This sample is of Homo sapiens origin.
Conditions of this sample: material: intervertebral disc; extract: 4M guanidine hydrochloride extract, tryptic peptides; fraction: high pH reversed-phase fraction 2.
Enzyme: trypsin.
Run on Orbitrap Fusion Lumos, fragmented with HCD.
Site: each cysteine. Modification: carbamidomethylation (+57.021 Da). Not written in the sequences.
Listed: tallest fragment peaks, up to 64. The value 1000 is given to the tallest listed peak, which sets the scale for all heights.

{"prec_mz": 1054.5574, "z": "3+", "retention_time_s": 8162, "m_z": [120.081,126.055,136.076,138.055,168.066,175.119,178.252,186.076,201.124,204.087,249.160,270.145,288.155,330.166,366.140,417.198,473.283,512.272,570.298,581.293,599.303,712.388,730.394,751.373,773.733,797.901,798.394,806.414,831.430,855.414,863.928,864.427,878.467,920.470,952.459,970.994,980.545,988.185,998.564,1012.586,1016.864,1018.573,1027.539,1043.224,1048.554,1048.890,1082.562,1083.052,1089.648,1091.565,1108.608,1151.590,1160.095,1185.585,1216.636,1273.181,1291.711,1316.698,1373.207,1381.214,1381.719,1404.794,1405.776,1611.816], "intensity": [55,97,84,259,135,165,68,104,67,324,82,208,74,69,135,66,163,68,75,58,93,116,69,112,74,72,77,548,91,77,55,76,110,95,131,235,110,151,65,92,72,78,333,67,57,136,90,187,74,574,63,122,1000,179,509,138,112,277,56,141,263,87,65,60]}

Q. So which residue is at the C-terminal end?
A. Arginine, written R.

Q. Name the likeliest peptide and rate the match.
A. LSSLESLLHQLTLDQAARPQETQEGLQR
Probability: 0.99
Lower-ranked matches: none

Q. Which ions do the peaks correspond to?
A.
175.119	y1+
201.124	b2+
270.145	b3-H2O+
288.155	b3+
330.166	SLE internal
417.198	SSLE internal
473.283	y4+
512.272	b5-H2O+
599.303	b6-H2O+
712.388	b7-H2O+
730.394	b7+
797.901	y14-NH3++
806.414	y14++
831.430	y7+
855.414	y15-NH3++
863.928	y15++
864.427	y15++ iso1
920.470	y16++
970.994	y17++
980.545	b9+
1016.864	y27+++
1027.539	y18++
1048.554	prec-H2O+++
1048.890	prec-NH3+++
1082.562	y19-H2O++
1083.052	y19-NH3++
1091.565	y19++
1108.608	b10+
1151.590	y20-NH3++
1160.095	y20++
1185.585	y10+
1216.636	b22++
1273.181	y22++
1316.698	y23++
1381.214	y24++
1381.719	y24++ iso1
1611.816	y14+